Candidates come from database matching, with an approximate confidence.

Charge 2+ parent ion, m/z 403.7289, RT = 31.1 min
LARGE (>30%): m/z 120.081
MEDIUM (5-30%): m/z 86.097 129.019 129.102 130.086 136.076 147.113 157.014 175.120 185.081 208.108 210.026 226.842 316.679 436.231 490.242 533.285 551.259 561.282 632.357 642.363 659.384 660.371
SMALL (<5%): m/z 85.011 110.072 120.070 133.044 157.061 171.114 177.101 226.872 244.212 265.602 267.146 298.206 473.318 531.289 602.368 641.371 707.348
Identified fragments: {"imm F": 120.081, "y1-H2O": 129.102, "y1-NH3": 130.086, "y1": 147.113, "int(AV)": 171.114, "a2": 177.101, "y4": 473.318, "b4": 490.242, "a5": 533.285, "b5": 561.282, "y5": 602.368, "y6-H2O": 641.371, "y6-NH3": 642.363, "y6": 659.384}
Proposed peptides:
1. FGERAVK: 99%
Precursor mass error: -1.7 ppm; Intensity explained: 56%; Source protein: Albumin (ALB, P35747); Position in protein: 229-235; Neutral mass: 805.443 Da; Cleavage: one end was not made by the enzyme

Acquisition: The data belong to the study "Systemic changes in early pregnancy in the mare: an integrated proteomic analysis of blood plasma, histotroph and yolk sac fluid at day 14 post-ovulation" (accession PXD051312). Sample from Equus caballus. Protease: trypsin. The experiment used HCD for fragmentation.